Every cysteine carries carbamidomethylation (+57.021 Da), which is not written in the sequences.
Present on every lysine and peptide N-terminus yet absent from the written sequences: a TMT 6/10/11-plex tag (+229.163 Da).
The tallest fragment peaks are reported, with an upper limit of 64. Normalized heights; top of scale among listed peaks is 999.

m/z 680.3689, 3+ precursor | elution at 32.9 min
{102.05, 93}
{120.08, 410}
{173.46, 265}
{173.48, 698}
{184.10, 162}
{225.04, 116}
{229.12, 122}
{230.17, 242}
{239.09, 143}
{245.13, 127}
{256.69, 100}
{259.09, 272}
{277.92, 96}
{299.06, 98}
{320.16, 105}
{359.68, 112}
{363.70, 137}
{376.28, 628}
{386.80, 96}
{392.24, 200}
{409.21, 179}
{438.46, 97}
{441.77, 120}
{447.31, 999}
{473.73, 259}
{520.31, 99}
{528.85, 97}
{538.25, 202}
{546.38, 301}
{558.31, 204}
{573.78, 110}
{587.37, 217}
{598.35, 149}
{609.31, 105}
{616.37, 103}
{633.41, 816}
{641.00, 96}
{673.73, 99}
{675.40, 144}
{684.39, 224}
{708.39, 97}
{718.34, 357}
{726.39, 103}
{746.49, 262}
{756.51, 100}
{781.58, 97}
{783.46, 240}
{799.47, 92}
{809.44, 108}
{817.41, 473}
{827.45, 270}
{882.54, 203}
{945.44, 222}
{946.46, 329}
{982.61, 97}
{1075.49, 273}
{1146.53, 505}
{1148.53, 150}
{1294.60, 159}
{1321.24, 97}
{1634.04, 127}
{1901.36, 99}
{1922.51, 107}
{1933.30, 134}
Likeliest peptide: DNVCVEEAFLSVAK
Assignment confidence: almost certain
PTMs: only the fixed ones | Calculated mass: 2038.0811 Da | Error: +1.9 ppm | Matched intensity: 46% | Backbone bonds with an ion: 11 of 13 | Protein match: Ras-related protein Rab-1 (CHLRE_15g641800v5, A0A2K3CWV9) | Protein positions: 123-136 | Neutral mass: 2038.085 Da
Peak assignments: 102.05 [E immonium], 120.08 [F immonium], 229.12 [internal VE], 230.17 [whole tag], 259.09 [internal EE], 376.28 [y1], 447.31 [y2], 546.38 [y3], 558.31 [b3], 633.41 [y4], 718.34 [b4], 746.49 [y5], 817.41 [b5], 946.46 [b6], 1075.49 [b7], 1146.53 [b8]

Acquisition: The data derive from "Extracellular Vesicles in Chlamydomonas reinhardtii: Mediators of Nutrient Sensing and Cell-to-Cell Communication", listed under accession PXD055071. The sample analysed here came from Chlamydomonas reinhardtii. The protease here was trypsin. Fragmentation was carried out by HCD, with Orbitrap Fusion as the instrument.